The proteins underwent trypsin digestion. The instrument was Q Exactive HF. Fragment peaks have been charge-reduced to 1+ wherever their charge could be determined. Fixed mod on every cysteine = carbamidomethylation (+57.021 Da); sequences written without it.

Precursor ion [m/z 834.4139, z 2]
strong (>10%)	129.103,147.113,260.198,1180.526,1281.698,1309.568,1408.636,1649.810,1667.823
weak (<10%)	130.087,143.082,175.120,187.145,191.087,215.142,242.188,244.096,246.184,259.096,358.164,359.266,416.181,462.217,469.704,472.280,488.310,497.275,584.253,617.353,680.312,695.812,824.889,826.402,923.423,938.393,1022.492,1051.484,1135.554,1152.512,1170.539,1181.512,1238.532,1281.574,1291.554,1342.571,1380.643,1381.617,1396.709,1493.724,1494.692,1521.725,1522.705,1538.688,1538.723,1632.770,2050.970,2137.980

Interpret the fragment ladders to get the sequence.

A neutral mass of 1666.813 Da follows from the precursor at m/z 834.4139 with charge 2+.

y ions read from the C-terminal end; the starting point is water plus a proton (19.018):
y1 147.113: +128.095 = K
y2 260.198: +113.085 = L/I
y3 359.266: +99.068 = V
y4 488.310: +129.044 = E
y5 617.353: +129.043 = E
y 1396.709: +779.356 = a gap (residues unknown)
The gap from the last y ion to the whole peptide (MH+) is 271.11, which corresponds to maybe D + R; order not shown

b-ion ladder, read starting at the N-terminus, from a single proton (1.007):
b2 143.082: +142.075 = maybe A + A
b 680.312: +537.230 = a gap (residues unknown)
b 938.393: +258.081 = maybe E + E
b 1051.484: +113.091 = L/I
b 1180.526: +129.042 = E
b 1309.568: +129.042 = E
b 1408.636: +99.068 = V
b 1521.725: +113.089 = L/I
Final b -> MH+ less water: 128.08 = K

Between the cleavages of b 143.082 and y 1396.709, by the precursor mass: 129.04 = E
Between the cleavages of b 680.312 and y 1396.709, by the precursor mass: 408.19 = a gap (residues unknown)

Together the steps give [gap 142.075]E[gap 408.19][gap 258.081]LEEVLK, with each open stretch written as its mass. L is written for L/I.

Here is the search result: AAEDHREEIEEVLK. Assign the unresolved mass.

142.075 = AA (calculated 142.074)
408.19 = DHR (calculated 408.187)
258.081 = EE (calculated 258.085)
Whole peptide: calculated 1666.816 Da, measured 1666.813.

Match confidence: 0.99
Peak annotations: 129.103 [y1-H2O], 130.087 [y1-NH3], 143.082 [b2], 147.113 [y1], 242.188 [y2-H2O], 259.096 [EE internal], 260.198 [y2], 358.164 [EEV internal], 359.266 [y3], 469.704 [b8 2+], 488.310 [y4], 617.353 [y5], 680.312 [b6], 695.812 [b12-H2O 2+], 938.393 [b8], 1051.484 [b9], 1180.526 [b10], 1281.574 [a11], 1291.554 [b11-H2O], 1309.568 [b11], 1380.643 [a12], 1396.709 [y11], 1408.636 [b12], 1493.724 [a13], 1521.725 [b13], 1667.823 [precursor]